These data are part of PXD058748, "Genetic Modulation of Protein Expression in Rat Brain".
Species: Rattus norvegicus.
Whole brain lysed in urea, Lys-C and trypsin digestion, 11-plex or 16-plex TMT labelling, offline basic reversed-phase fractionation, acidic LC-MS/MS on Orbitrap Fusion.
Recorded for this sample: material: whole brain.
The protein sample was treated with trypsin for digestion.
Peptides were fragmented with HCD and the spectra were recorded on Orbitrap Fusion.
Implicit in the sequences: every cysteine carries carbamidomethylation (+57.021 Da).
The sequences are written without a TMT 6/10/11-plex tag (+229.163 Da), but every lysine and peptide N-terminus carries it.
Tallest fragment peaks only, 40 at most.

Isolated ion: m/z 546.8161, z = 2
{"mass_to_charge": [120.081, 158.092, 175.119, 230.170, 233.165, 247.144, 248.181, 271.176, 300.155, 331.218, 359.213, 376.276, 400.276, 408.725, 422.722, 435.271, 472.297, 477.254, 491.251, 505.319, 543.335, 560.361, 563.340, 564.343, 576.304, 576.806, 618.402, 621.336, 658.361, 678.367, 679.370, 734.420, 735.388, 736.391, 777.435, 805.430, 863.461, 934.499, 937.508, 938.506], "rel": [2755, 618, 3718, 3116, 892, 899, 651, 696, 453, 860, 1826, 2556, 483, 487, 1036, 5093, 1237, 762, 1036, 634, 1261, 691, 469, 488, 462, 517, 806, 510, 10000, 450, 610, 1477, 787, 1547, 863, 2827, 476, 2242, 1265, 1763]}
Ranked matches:
1. ELADFIR (confidence 99%)
Precursor error: -0.1 ppm; Intensity explained: 63%; Bond coverage: 6 of 6; Species: Rattus norvegicus; Neutral mass: 1091.618 Da; Residues whose order the peaks leave open: none
What each peak is: 658.361 (b4) | 435.271 (y3) | 175.119 (y1) | 230.170 (cleaved tag) | 805.430 (b5) | 120.081 (immonium F) | 359.213 (b1) | 734.420 (y6) | 543.335 (b3) | 472.297 (b2) | 777.435 (a5) | 331.218 (a1) | 271.176 (y2-NH3) | 158.092 (y1-NH3) | 621.336 (y5) | 300.155 (int LAD)